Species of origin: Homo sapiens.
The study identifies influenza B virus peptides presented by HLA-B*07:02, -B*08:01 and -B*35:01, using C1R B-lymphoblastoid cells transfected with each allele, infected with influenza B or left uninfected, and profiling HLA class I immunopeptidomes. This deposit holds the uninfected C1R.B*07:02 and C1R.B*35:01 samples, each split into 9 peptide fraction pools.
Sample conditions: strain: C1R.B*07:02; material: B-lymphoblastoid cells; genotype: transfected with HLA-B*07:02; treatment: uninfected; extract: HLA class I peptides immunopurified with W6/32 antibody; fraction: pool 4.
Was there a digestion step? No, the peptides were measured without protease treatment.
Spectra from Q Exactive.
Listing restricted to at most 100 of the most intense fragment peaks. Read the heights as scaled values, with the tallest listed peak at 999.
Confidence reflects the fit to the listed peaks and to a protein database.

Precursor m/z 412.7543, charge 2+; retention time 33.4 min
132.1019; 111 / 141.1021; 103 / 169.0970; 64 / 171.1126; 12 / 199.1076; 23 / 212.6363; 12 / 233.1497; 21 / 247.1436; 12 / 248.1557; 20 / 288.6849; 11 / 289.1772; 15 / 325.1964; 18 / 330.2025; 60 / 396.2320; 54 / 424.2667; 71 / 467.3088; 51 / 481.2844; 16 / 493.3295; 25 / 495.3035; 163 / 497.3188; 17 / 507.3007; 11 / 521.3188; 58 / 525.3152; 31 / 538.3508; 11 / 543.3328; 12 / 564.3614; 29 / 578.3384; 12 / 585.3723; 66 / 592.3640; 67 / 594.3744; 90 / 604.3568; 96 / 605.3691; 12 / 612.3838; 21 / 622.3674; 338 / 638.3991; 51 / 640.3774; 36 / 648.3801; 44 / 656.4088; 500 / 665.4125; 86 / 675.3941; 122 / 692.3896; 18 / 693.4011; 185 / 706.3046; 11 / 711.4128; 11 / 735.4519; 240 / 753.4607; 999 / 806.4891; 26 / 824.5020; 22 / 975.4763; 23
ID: APARVPTL, probability 99%
Mods: none | Elemental formula: C37H65N11O10 | Monoisotopic mass: 823.4916 Da | Share of listed intensity explained: 84% | Protein: DNA (cytosine-5)-methyltransferase 1 (DNMT1, P26358) | Residues: 6-13 | Species: Homo sapiens | Residues whose order the peaks leave open: none
Assigned peaks:
132.10,y1+
233.15,y2+
330.20,y3+
585.37,y5+
656.41,y6+
753.46,y7+
169.10,b2+
396.23,b4+
495.30,b5+
248.16,b5++
693.40,b7+
638.40,y6-H2O+
735.45,y7-H2O+
675.39,b7-H2O+
141.10,a2+
467.31,a5+
665.41,a7+
824.50,p+
171.11,PT-CO internal
199.11,PT internal
325.20,PAR internal
424.27,PARV internal
521.32,PARVP internal
622.37,PARVPT internal